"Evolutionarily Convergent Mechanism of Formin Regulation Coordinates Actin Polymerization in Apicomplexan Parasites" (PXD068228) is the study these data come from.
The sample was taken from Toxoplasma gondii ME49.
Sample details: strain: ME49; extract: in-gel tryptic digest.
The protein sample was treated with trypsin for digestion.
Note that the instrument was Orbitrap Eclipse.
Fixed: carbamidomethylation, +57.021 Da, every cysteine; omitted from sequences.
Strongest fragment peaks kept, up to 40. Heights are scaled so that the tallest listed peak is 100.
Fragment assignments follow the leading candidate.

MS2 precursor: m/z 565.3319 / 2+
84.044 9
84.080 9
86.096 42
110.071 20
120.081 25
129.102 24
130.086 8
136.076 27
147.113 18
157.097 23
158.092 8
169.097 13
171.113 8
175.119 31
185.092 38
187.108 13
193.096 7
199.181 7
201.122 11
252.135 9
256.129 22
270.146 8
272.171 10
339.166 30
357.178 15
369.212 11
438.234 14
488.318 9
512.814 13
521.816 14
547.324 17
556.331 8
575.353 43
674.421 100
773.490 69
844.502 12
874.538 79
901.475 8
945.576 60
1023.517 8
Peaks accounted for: y1 (175.119); y4 (488.318); y5 (575.353); y6 (674.421); y7 (773.490); y8 (874.538); y9 (945.576); y10^2+ (521.816); b2 (185.092); b3 (256.129); b4 (357.178); y1-NH3 (158.092); y10-H2O^2+ (512.814); b4-H2O (339.166); b5-H2O (438.234); a2 (157.097); precursor-H2O^2+ (556.331); internal-PA (169.097); internal-VS (187.108); internal-TV (201.122); internal-PAT-H2O (252.135); internal-PAT (270.146); internal-PATV (369.212); L/I immonium (86.096)
Best match: SPATVVSSLLR (prob. 99%)
Modified residues: none
Theoretical neutral mass: 1128.6503 Da
Precursor mass error: -0.9 ppm
Share of listed intensity explained: 76%
Bonds covered: 8 of 10
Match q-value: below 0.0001
Precursor neutral mass: 1128.649 Da
Order not shown by the fragments: S8-L10